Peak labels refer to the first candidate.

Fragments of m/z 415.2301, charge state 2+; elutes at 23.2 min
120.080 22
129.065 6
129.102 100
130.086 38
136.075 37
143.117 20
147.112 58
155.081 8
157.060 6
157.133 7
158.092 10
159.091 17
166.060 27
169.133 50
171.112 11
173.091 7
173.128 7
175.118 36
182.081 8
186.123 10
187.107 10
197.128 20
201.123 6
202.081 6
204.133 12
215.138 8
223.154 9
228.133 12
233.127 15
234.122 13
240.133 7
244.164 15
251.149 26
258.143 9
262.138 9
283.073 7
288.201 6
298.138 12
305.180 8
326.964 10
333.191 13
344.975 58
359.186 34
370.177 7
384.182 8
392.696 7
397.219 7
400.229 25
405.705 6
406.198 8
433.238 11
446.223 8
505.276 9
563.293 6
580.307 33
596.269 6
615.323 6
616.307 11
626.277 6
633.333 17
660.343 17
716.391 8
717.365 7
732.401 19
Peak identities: y1-H2O 129.102, y1-NH3 130.086, y1 147.112, immonium W 159.091, a2 169.133, b2 197.128, y2 333.191, y4 505.276, y5-H2O 615.323, y5-NH3 616.307, y5 633.333, y6 732.401
Interpretation: PVQATWK
How sure: 98%
Other contenders: none
PTMs: none
Elemental formula: C39H60N10O10
Precursor mass error: -4.5 ppm
Backbone bonds with an ion: 5 of 6
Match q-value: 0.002
Species: Mus musculus
Observed mass: 828.446 Da
Residues the ladder does not order: A4-T5

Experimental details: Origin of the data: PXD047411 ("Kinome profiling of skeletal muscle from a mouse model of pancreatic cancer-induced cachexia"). Origin (species): Mus musculus. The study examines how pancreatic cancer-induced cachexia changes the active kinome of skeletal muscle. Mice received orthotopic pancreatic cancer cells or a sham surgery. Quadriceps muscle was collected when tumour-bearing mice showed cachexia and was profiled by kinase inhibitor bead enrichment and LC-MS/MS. Sample details: strain: C57BL/6J; material: quadriceps muscle; extract: multiplexed kinase inhibitor bead enrichment. Digestion: trypsin. Note that the data were acquired on Q Exactive HF with HCD fragmentation.